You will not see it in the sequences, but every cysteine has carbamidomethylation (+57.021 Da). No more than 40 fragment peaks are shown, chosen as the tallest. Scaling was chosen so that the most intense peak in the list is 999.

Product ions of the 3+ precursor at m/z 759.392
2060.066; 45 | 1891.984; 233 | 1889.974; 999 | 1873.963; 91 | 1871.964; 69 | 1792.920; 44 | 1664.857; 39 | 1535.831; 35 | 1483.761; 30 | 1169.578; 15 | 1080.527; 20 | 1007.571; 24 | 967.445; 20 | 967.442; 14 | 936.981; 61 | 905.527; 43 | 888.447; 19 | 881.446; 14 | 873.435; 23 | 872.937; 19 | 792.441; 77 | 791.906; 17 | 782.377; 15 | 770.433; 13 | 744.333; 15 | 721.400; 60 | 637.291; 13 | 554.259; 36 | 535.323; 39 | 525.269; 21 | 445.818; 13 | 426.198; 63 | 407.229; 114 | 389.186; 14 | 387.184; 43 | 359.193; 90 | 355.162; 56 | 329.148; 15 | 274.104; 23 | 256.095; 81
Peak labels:
m/z 1889.97: y16
m/z 407.23: y3
m/z 359.19: a4
m/z 256.10: b3-H2O
m/z 792.44: y6
m/z 1871.96: y16-H2O
m/z 426.20: int(PQEA)
m/z 936.98: y16-NH3++
m/z 721.40: y5
m/z 355.16: int(PQE)
m/z 2060.07: y18
m/z 1792.92: y15
m/z 387.18: b4
m/z 905.53: y7
m/z 535.32: y4
m/z 1664.86: y14
m/z 554.26: int(PQEAQ)
m/z 1535.83: y13
m/z 274.10: b3
m/z 888.45: y15-NH3++
m/z 329.15: int(QEA)
Rank 1: DTGIPQEAQTQTTIAWKPYK
Certainty: 0.99
Mods: none
Backbone bonds with an ion: 11 of 19
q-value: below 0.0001
Precursor neutral mass: 2275.154 Da
Order not shown by the fragments: D1-T2, A8-T13, P18-K20

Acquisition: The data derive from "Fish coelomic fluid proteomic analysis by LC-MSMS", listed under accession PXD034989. Digest: trypsin. Measurements were performed with timsTOF Pro as the instrument.